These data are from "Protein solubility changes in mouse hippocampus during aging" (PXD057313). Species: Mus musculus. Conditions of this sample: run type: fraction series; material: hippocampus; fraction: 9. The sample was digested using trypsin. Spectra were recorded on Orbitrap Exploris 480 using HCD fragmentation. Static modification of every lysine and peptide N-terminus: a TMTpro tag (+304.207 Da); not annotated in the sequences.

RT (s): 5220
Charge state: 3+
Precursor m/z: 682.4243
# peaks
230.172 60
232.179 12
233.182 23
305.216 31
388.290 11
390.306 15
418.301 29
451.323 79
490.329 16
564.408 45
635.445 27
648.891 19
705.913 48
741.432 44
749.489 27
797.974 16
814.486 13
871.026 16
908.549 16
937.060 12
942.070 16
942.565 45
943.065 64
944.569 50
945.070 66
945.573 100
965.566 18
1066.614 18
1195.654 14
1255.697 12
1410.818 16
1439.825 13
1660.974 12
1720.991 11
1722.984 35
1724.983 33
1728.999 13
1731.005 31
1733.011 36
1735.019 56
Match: LKETSENALK (near certain)
PTMs: only the fixed ones
Calculated monoisotopic mass: 2044.2350 Da
Mass error: +7.9 ppm
Explained intensity: 39%
Bond coverage: 8 of 9
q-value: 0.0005
Protein: Heat shock 70 kDa protein 4L (Hspa4l, P48722)
Organism: Mus musculus
Measured neutral mass: 2044.251 Da
Peak annotations:
- 451.323: y1
- 564.408: y2
- 635.445: y3
- 749.489: y4
- 965.566: y6
- 1066.614: y7
- 1195.654: y8
- 814.486: y9++
- 418.301: b1
- 490.329: b3++
- 648.891: b6++
- 1410.818: b7
- 705.913: b7++
- 741.432: b8++
- 797.974: b9++
- 390.306: a1
- 305.216: whole tag